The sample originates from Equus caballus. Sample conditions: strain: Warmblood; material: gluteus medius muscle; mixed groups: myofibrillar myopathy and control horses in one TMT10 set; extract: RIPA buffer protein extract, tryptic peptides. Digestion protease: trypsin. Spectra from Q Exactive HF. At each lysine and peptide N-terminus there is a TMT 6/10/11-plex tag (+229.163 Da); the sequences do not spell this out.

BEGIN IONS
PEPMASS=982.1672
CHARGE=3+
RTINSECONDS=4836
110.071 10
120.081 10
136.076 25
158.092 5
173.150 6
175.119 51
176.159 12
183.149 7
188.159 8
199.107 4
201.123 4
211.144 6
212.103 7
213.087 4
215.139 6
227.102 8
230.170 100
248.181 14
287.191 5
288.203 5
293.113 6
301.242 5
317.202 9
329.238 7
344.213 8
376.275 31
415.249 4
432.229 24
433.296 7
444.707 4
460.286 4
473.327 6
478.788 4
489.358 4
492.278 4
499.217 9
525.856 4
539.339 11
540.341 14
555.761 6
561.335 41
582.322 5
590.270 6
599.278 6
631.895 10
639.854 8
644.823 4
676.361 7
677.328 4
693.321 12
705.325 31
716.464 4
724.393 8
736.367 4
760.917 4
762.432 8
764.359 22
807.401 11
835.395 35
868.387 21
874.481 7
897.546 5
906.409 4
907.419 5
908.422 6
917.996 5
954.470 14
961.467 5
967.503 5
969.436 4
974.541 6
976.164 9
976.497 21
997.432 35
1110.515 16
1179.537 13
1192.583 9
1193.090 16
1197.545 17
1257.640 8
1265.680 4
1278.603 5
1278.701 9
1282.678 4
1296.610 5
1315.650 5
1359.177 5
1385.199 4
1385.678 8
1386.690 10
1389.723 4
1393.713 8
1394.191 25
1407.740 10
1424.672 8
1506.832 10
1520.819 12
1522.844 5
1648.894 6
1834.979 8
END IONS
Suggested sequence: SDSGEYELSVQIENMKDTATIR
Estimated confidence: almost certain, 99%
Next best: -
Theoretical neutral mass: 2943.4901 Da
Source protein: Myosin-binding protein C, fast-type (MYBPC2, A0A3Q2KR66)
Residues: 974-995
Protein's organism: Equus caballus
Order not fixed by the main ion series: S3-E5, N14-K16, A19-T20
Peak assignments: y1 175.119 | y2 288.203 | y4 460.286 | y5 561.335 | y6 676.361 | y9 1278.701 | y9(2+) 639.854 | y10 1407.740 | y11 1520.819 | y11(2+) 760.917 | y12 1648.894 | y13(2+) 874.481 | y14 1834.979 | y14(2+) 917.996 | y15(2+) 974.541 | b1 317.202 | b2 432.229 | b5 705.325 | b6 868.387 | b7 997.432 | b8 1110.515 | b9 1197.545 | b10 1296.610 | b11 1424.672 | b17(2+) 1192.583 | y1-17 158.092 | y10-18 1389.723 | b9-18 1179.537 | a5 677.328 | a7 969.436 | p-18(3+) 976.164 | p-17(3+) 976.497 | internal LS 201.123 | internal TI 215.139 | internal EY 293.113 | imm. Y 136.076 | tag ion 230.170 | b17(2+) iso1 1193.090